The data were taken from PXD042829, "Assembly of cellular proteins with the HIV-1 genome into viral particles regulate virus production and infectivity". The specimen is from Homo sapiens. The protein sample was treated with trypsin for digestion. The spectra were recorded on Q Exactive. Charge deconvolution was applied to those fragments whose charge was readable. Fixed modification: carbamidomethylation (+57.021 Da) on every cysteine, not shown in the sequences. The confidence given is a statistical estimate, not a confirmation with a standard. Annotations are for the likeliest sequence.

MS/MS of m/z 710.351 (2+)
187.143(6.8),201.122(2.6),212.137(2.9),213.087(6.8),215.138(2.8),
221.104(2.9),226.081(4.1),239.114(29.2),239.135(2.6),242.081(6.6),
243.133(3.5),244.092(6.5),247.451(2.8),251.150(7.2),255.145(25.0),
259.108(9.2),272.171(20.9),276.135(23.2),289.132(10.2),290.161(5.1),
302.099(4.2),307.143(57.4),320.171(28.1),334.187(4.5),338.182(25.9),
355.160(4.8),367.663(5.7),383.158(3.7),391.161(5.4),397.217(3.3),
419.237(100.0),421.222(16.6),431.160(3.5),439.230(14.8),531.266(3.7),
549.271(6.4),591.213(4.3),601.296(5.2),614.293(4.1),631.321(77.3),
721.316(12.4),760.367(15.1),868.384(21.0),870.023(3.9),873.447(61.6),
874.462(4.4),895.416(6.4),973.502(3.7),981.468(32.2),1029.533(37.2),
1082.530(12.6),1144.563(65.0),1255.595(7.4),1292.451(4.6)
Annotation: {"307.14": "y2 +CK", "549.27": "y4 +EL", "721.32": "y6 +GD", "868.38": "y7 +F", "981.47": "y8 +L", "1082.53": "y9 +T", "201.12": "b2 +SL", "338.18": "b3 +H", "439.23": "b4 +T", "289.13": "y2-H2O", "531.27": "y4-H2O", "601.30": "y10-H2O^2+", "320.17": "b3-H2O", "421.22": "b4-H2O", "1255.60": "b11-H2O", "302.10": "int GDE"}
Proposed sequence: SLHTLFGDELCK
Confidence in the match: 99%
Mods: only the fixed ones
Theoretical neutral mass: 1418.6864 Da
Share of listed intensity explained: 31%
Cleavages seen: 7 of 11
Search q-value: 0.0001
Protein's organism: Bos taurus